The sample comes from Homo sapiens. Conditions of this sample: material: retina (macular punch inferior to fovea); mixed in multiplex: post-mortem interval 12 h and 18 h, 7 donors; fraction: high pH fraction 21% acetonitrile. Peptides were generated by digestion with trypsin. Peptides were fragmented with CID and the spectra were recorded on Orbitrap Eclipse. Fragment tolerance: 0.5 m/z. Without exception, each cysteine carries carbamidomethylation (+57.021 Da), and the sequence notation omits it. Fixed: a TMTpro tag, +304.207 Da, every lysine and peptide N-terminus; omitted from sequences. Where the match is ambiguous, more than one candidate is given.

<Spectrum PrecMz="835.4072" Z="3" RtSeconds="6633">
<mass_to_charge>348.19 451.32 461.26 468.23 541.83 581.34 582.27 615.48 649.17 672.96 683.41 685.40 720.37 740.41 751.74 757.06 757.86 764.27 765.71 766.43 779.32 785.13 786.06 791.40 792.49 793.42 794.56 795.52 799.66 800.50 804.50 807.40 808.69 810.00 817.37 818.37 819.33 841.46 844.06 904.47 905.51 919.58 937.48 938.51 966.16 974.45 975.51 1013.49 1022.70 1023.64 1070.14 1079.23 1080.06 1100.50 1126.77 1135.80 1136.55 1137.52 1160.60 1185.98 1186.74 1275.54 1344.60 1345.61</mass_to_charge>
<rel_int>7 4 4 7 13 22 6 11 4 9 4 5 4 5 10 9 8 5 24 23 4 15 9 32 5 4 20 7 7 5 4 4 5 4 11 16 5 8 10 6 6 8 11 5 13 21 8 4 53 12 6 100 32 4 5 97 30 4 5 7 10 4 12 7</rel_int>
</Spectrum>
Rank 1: YLPDGSYEDWGVDELIITD - fairly confident, 90%
PTMs: only the fixed ones
Chemical formula: C108[13C]7H167N21[15N]2O39
Calculated mass: 2503.1967 Da
Precursor mass error: +1.2 ppm
Explained intensity: 62%
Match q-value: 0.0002
From protein: DNA-directed RNA polymerases I, II, and III subunit RPABC2 (POLR2F, P61218)
Measured neutral mass: 2503.200 Da
Order not fixed by the main ion series: P3-S6, D13-E14
Interpreted peaks: 1079.23 = b16++ | 1135.80 = b17++ | 1022.70 = b15++ | 765.71 = b10++ | 581.34 = b2 | 974.45 = y9 | 794.56 = b11++ | 818.37 = y7 | 966.16 = b14++ | 1344.60 = b9 | 937.48 = b6 | 615.48 = b8++ | 844.06 = b12++ | 672.96 = b9++ | 757.06 = b10-H2O++ | 975.51 = y9 isotope | 348.19 = y3 | 1345.61 = b9 isotope | 1185.98 = b18++ | 468.23 = b1 | 582.27 = b2 isotope | 1070.14 = b16-H2O++ | 1160.60 = y10 | 819.33 = y7 isotope | 938.51 = b6 isotope | 685.40 = y6-H2O | 1013.49 = b15-H2O++ | 461.26 = y4 | 1275.54 = y11 | 1100.50 = b7